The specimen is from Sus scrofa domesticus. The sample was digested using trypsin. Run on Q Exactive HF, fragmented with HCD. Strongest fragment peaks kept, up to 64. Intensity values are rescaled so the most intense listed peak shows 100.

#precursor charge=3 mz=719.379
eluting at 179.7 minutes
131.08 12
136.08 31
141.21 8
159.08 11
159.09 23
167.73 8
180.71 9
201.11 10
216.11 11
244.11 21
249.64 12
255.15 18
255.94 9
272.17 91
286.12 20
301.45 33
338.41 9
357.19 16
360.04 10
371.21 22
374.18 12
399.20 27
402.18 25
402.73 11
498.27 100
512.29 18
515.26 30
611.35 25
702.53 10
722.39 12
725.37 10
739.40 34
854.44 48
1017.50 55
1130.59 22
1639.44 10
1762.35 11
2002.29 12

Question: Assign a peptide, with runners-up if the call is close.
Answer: SAGWIIPMGLLYDQLPEPR
Confidence: 0.99
Other contenders: none close

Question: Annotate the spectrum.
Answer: 272.17 -> y2+; 498.27 -> y4+; 249.64 -> y4++; 611.35 -> y5+; 739.40 -> y6+; 854.44 -> y7+; 1017.50 -> y8+; 1130.59 -> y9+; 159.08 -> b2+; 402.18 -> b4+; 515.26 -> b5+; 255.15 -> y2-NH3+; 722.39 -> y6-NH3+; 131.08 -> a2+; 374.18 -> a4+; 216.11 -> internal GW-CO; 244.11 -> internal GW; 286.12 -> internal PMG; 357.19 -> internal GWI; 399.20 -> internal IPMG; 512.29 -> internal PMGLL; 136.08 -> Imm-Y; 159.09 -> Imm-W

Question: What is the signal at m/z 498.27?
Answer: m/z 498.27 is due to y4+, that is, the last 4 residues (PEPR), charge 1+.